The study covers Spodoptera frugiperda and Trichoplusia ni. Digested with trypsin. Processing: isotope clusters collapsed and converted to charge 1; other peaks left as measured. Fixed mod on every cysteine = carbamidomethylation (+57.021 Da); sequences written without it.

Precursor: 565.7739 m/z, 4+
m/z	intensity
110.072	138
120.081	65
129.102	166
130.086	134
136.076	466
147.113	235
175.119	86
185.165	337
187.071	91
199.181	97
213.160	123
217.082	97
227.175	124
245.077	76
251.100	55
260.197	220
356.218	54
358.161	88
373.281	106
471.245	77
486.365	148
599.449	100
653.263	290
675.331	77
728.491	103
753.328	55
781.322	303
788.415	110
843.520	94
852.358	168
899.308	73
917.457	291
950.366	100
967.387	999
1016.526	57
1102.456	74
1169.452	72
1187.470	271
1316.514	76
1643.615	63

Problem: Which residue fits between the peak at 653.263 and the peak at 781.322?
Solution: Taking the difference yields 128.059, in agreement with glutamine (Q), residue mass 128.059.

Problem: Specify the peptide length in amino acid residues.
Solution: Peptide length = 19 residues.

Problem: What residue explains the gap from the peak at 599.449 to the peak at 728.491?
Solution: The separation is 129.042, consistent with glutamate (E) at residue mass 129.043.

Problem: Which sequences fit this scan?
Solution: HRDEDQADYGETDEILIIK
Posterior probability: 99%
Other possibilities: none close

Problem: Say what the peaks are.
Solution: H immonium 110.07 | y1-H2O 129.10 | y1-NH3 130.09 | Y immonium 136.08 | y1 147.11 | int. AD 187.07 | int. IL-CO 199.18 | int. TD 217.08 | int. IL 227.18 | int. DE 245.08 | y2 260.20 | int. EIL 356.22 | int. DEI 358.16 | y3 373.28 | int. DEIL 471.25 | y4 486.37 | y5 599.45 | b5 653.26 | y6 728.49 | a6 753.33 | b6 781.32 | y7 843.52 | b7 852.36 | b8-NH3 950.37 | b8 967.39 | b10-H2O 1169.45 | b10 1187.47 | b11 1316.51 | b14-H2O 1643.62

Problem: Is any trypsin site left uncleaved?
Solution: The peptide has 1, after R2.

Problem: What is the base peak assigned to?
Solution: It is b8 at m/z 967.387: the first 8 residues (HRDEDQAD), charge 1+.

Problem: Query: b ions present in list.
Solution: b5, b6, b7, b8, b10 and b11.